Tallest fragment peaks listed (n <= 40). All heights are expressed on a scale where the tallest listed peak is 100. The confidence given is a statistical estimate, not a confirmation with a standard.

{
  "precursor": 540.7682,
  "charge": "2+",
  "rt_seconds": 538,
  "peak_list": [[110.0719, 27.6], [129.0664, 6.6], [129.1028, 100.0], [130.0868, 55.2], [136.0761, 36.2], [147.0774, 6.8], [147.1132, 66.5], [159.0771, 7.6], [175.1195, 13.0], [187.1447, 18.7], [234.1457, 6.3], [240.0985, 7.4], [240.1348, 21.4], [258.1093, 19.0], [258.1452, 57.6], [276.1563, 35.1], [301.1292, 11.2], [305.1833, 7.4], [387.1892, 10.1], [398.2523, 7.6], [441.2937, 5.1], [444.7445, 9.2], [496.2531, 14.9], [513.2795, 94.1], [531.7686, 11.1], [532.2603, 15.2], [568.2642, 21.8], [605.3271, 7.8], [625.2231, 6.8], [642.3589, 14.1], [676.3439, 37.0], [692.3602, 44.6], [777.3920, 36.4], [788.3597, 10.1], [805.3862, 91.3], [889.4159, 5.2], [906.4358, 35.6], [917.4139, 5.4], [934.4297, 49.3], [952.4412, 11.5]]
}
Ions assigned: {"129.1028": "y1-H2O", "513.2795": "b4", "805.3862": "b6", "147.1132": "y1", "258.1452": "y2-H2O", "130.0868": "y1-NH3", "934.4297": "b7", "676.3439": "b5", "777.3920": "a6", "136.0761": "imm(Y)", "906.4358": "a7", "276.1563": "y2", "568.2642": "y4", "532.2603": "p-NH3^2", "496.2531": "b4-NH3", "531.7686": "p-H2O^2", "387.1892": "y3-H2O", "788.3597": "b6-NH3", "398.2523": "b3"}
Potential peptides:
1. RLQDYEEK 99%
Elemental formula: C46H73N13O17
Calculated mass: 1079.5247 Da
Error: -2.7 ppm
Share of listed intensity explained: 75%
Cleavages seen: 5 of 7
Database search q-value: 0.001
Source protein: Ezrin (EZR, P15311)
Location: 350-357
Protein's organism: Homo sapiens
Specificity: one end was not made by the enzyme
Residues whose order the peaks leave open: R1-Q3

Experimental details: The biological material was derived from Homo sapiens. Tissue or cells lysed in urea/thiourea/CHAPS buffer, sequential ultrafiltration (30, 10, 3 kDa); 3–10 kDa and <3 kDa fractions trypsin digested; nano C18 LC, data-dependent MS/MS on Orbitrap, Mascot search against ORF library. Proteins were proteolysed with trypsin. The measurements used Orbitrap Fusion Lumos as the mass spectrometer and HCD for fragmentation.